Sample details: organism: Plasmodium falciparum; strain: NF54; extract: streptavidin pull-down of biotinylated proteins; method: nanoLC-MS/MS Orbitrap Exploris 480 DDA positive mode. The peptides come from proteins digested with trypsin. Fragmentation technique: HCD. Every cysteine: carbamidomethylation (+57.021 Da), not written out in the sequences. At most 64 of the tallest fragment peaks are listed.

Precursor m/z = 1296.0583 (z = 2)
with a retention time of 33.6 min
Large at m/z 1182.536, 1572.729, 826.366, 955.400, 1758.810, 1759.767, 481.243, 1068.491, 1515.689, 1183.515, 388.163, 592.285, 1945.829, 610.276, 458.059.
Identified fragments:
| m/z | ion |
|---|---|
| 388.163 | b3 |
| 481.243 | y4 |
| 592.285 | y5-H2O |
| 610.276 | y5 |
| 826.366 | y7 |
| 955.400 | y8 |
| 1068.491 | y9 |
| 1182.536 | y10 |
| 1515.689 | y13 |
| 1572.729 | y14 |
| 1758.810 | y16 |
Best candidate: NSWGSDWGEGGYINLETDENGYK
Certainty: very likely
Mods: none | Formula: C113H155N29O42 | Precursor mass error: +5.2 ppm | Bond coverage: 10 of 22 | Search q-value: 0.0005 | Stretches of unproven order: N1-W3, G4-W7, G8-E9, G11-I13, T17-D18, N20-K23